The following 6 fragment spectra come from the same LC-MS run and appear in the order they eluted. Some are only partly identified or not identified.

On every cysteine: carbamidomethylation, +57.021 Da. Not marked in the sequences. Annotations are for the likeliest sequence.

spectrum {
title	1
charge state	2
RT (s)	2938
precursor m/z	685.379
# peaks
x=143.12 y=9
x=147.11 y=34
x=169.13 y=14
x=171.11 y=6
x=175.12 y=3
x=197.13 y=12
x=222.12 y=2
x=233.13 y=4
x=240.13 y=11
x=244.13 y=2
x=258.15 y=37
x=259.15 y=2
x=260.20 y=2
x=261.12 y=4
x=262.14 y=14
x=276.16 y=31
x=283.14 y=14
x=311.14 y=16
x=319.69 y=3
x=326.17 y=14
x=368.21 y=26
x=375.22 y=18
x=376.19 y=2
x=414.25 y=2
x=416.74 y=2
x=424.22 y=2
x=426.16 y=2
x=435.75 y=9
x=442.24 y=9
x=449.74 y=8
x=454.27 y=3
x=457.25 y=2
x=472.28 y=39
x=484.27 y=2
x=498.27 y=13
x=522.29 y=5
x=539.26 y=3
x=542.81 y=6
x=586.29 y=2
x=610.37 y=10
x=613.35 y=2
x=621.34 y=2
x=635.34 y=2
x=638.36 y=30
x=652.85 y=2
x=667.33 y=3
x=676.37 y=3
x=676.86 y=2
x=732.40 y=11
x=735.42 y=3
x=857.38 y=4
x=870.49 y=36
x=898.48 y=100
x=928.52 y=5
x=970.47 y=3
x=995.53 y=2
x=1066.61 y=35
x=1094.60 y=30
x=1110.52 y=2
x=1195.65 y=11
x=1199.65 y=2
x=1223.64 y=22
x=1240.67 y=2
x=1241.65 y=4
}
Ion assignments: 147.11 (y1), 276.16 (y2), 375.22 (y3), 472.28 (y4), 635.34 (y5), 732.40 (y6), 928.52 (y8), 542.81 (y9(2+)), 1199.65 (y10), 171.11 (b2), 442.24 (b4), 638.36 (b6), 319.69 (b6(2+)), 735.42 (b7), 368.21 (b7(2+)), 898.48 (b8), 449.74 (b8(2+)), 995.53 (b9), 498.27 (b9(2+)), 1094.60 (b10), 1223.64 (b11), 454.27 (y4-18), 1066.61 (y9-18), 621.34 (b6-17), 143.12 (a2), 258.15 (a3), 414.25 (a4), 610.37 (a6), 870.49 (a8), 1195.65 (a11), 169.13 (int(PV-28)), 197.13 (int(PV)), 233.13 (int(PY-28)), 261.12 (int(PY)), 326.17 (int(PVE)), 457.25 (int(PVPY)), 586.29 (int(PYPVE))
Proposed peptide: AVDRPVPYPVEK
Assignment confidence: 0.99

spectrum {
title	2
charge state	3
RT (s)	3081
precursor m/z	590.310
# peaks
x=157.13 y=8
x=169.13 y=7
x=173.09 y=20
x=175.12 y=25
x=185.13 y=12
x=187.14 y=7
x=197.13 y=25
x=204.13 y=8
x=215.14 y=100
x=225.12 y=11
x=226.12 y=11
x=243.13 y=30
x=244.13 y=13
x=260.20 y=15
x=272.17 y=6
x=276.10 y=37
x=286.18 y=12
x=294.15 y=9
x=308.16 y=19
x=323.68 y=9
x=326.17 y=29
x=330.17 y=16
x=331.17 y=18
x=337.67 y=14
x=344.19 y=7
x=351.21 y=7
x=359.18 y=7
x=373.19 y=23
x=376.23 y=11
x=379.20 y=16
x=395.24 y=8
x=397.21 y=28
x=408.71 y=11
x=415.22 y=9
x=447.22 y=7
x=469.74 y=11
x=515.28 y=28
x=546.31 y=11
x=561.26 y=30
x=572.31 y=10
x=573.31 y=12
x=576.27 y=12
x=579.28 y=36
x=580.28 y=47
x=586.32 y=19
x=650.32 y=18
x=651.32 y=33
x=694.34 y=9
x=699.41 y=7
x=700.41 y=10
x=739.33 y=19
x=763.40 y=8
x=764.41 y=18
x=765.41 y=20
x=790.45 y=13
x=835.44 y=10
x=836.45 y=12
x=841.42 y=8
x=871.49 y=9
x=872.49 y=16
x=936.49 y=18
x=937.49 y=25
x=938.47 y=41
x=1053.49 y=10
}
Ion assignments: 790.45 (y8), 173.09 (b2), 561.26 (b6), 337.67 (b7(2+)), 373.19 (b8(2+)), 408.71 (b9(2+)), 936.49 (y9-17)
Proposed peptide: TAHGGHIAAYGAAPVFTK
Assignment confidence: 0.50

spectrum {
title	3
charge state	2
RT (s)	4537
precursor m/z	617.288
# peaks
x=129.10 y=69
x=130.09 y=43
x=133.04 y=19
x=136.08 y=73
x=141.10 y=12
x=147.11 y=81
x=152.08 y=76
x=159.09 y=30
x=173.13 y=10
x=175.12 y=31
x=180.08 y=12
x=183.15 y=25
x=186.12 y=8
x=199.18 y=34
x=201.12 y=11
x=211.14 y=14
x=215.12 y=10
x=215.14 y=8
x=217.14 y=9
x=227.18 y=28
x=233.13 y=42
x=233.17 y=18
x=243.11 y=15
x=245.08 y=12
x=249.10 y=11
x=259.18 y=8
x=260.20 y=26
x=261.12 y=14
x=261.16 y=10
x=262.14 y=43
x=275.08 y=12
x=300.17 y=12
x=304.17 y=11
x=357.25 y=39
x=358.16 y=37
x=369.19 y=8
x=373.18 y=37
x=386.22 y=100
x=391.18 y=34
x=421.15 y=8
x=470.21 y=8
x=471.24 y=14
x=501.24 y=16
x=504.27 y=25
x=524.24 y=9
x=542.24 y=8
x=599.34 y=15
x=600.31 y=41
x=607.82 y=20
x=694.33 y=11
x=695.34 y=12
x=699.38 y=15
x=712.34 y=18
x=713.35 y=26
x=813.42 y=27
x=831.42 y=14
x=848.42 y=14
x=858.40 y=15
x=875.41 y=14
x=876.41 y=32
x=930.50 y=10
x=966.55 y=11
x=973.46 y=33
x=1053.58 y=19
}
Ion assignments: 175.12 (y1), 386.22 (y3), 501.24 (y4), 600.31 (y5), 699.38 (y6), 813.42 (y7), 973.46 (y8), 261.12 (b2), 421.15 (b3), 369.19 (y3-17), 243.11 (b2-18), 233.13 (a2), 133.04 (C(cam) immonium)
Proposed peptide: (ac)-AFCNVVDPNR
Assignment confidence: 0.85

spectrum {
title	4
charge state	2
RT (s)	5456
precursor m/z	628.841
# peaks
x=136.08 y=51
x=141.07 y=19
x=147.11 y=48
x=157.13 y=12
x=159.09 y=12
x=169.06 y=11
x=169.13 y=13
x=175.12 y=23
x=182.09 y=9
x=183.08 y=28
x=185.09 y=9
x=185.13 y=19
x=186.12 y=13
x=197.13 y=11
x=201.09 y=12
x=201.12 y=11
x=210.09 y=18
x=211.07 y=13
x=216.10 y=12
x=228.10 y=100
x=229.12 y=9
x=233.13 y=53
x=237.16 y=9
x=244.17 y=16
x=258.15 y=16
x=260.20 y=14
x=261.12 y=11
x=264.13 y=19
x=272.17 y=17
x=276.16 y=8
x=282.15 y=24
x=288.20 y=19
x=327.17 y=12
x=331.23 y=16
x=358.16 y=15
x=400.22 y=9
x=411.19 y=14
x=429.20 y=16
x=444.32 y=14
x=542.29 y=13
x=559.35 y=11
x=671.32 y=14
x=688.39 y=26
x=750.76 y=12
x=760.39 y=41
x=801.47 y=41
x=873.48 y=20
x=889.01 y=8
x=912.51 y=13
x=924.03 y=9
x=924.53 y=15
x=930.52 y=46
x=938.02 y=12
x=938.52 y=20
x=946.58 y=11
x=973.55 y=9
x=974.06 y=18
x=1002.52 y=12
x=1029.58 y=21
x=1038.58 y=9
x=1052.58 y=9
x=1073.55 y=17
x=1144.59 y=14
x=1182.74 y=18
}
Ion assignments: 147.11 (y1), 260.20 (y2), 331.23 (y3), 444.32 (y4), 559.35 (y5), 688.39 (y6), 801.47 (y7), 930.52 (y8), 1029.58 (y9), 228.10 (b2), 327.17 (b3), 912.51 (y8-18), 210.09 (b2-18), 211.07 (b2-17), 358.16 (int(IED)), 429.20 (int(EDLA))
Proposed peptide: (ac)-ANVEIEDLAIK
Assignment confidence: 0.70

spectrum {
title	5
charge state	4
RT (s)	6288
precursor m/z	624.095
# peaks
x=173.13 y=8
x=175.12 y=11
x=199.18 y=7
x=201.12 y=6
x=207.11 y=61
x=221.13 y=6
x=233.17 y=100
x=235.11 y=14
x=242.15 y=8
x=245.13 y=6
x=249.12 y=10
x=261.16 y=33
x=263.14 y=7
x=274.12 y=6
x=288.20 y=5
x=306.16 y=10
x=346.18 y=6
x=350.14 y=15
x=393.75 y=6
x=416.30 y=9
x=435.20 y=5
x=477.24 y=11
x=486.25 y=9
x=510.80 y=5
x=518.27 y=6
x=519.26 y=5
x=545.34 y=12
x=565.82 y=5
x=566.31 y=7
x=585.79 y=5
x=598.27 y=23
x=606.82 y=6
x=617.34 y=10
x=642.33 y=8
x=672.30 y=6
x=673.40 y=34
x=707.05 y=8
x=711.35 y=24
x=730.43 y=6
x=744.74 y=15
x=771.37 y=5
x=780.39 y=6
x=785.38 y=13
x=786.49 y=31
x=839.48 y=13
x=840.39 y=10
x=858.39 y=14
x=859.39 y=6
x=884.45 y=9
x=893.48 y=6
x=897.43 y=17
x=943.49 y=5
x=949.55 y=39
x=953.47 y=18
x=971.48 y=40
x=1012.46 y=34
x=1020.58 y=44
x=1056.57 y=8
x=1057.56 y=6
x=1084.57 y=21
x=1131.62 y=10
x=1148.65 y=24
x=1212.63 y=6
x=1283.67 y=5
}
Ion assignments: 416.30 (y3), 545.34 (y4), 673.40 (y5), 786.49 (y6), 393.75 (y6(2+)), 949.55 (y7), 1020.58 (y8), 510.80 (y8(2+)), 1148.65 (y9), 707.05 (y18(3+)), 744.74 (y19(3+)), 261.16 (b2), 1131.62 (y9-17), 565.82 (y9-18(2+)), 566.31 (y9-17(2+)), 233.17 (a2), 173.13 (int(SI-28)), 201.12 (int(SI)), 207.11 (int(AY-28)), 235.11 (int(AY)), 242.15 (int(IQ))
Proposed peptide: FLITDRPSDVSIQAYLQELRK with an M+1 precursor
Assignment confidence: 0.90

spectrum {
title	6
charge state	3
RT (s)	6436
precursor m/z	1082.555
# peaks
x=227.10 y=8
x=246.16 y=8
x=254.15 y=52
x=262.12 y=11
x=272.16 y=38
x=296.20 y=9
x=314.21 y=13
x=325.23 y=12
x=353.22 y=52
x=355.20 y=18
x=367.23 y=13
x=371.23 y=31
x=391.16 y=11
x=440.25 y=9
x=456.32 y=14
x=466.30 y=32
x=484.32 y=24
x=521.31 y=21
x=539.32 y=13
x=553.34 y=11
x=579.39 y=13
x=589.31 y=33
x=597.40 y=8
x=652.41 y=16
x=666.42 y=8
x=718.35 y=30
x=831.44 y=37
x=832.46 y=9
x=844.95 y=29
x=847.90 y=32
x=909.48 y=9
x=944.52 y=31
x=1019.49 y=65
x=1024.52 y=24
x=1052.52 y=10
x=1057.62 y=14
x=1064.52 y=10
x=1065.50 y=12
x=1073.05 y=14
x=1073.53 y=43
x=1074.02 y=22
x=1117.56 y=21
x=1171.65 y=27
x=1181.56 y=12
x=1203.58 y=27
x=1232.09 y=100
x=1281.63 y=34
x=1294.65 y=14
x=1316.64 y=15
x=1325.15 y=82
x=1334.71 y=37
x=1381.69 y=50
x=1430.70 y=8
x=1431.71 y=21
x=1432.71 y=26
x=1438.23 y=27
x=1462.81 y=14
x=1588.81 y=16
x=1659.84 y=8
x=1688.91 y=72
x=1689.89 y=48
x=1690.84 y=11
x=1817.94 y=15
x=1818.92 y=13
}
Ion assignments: 246.16 (y2), 589.31 (y5), 718.35 (y6), 831.44 (y7), 944.52 (y8), 1057.62 (y9), 1171.65 (y10), 1334.71 (y11), 1462.81 (y12), 1688.91 (y14), 844.95 (y14(2+)), 1817.94 (y15), 909.48 (y15(2+)), 1024.52 (y17(2+)), 1117.56 (y19(2+)), 1203.58 (y21(2+)), 1232.09 (y22(2+)), 1281.63 (y23(2+)), 1325.15 (y24(2+)), 1381.69 (y25(2+)), 1438.23 (y26(2+)), 272.16 (b3), 371.23 (b4), 484.32 (b5), 597.40 (b6), 1073.53 (y18-17(2+)), 1316.64 (y24-17(2+)), 254.15 (b3-18), 353.22 (b4-18), 466.30 (b5-18), 579.39 (b6-18), 666.42 (b7-18), 456.32 (a5), 227.10 (int(EP)), 296.20 (int(LTV-18)), 314.21 (int(LTV)), 355.20 (int(PEK))
Proposed peptide: GLTVLLSVGGDADTEEPEKYNLLLESQQAR
Assignment confidence: 0.99

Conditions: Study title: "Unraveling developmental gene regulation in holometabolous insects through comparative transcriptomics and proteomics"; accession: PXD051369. The analysed material came from Bombyx mori. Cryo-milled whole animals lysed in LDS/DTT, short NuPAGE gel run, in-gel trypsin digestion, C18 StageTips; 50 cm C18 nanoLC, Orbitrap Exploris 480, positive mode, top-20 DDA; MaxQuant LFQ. Recorded for this sample: material: whole animal; time: pupa, day 3 post-pupation; stage: pupa. The peptides result from digestion with trypsin. Fragment spectra were generated by HCD and measured on Orbitrap Exploris 480.